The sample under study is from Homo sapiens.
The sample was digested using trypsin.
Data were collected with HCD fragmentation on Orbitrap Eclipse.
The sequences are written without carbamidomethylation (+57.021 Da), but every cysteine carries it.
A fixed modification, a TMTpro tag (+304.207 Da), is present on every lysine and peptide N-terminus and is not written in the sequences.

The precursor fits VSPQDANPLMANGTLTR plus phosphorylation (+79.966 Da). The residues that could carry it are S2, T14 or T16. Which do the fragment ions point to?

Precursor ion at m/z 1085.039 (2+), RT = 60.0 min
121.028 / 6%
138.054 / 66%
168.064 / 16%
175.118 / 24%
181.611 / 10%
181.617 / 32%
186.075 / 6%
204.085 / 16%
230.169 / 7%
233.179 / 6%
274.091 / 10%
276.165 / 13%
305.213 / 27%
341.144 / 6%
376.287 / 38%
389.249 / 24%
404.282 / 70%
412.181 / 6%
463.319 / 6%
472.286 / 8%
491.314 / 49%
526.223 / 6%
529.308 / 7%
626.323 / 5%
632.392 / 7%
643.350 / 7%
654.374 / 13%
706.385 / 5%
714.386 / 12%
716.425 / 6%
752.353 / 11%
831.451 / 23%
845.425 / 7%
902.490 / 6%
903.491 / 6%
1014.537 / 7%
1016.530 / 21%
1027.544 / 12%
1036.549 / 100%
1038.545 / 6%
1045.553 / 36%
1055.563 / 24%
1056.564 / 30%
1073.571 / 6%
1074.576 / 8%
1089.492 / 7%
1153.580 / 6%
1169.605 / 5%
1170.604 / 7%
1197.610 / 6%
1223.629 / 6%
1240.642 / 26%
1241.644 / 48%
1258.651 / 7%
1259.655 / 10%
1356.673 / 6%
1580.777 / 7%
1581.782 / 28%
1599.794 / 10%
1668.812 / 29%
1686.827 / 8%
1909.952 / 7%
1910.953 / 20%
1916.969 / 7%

The peptide is VSPQDANPLMANGT(ph)LTR, with the modification on T14. Ion(s) y(2) at 276.165 and y(3) at 389.249: match for T14, no match for T16. The observation of b(2) at 491.314, b(5) at 831.451 and b(7) at 1016.530 is consistent with T14 and inconsistent with S2.

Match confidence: 99%
Peaks accounted for:
| m/z | ion |
|---|---|
| 404.282 | b(1) |
| 491.314 | b(2) |
| 376.287 | a(1) |
| 1056.564 | y(10)-H3PO4 M+1 |
| 1581.782 | b(13)-H2O |
| 305.213 | tag ion |
| 1240.642 | y(12)-H3PO4 |
| 389.249 | y(3) |
| 1055.563 | y(10)-H3PO4 |
| 175.118 | y(1) |
| 831.451 | b(5) |
| 1016.530 | b(7) |
| 276.165 | y(2) |
| 714.386 | y(7)-H3PO4 |
| 1599.794 | b(13) |
| 472.286 | y(4)-H3PO4 |
| 1580.777 | y(15)-H3PO4 |
| 1170.604 | y(11)-H3PO4 M+1 |
| 643.350 | y(6)-H3PO4 |
| 529.308 | y(5)-H3PO4 |
| 845.425 | y(8)-H3PO4 |
| 412.181 | int(PQDA) |
| 903.491 | b(6) M+1 |
| 902.490 | b(6) |
| 463.319 | a(2) |
| 526.223 | int(PQDAN) |
| 341.144 | int(PQD) |
| 716.425 | b(4) |
| 1169.605 | y(11)-H3PO4 |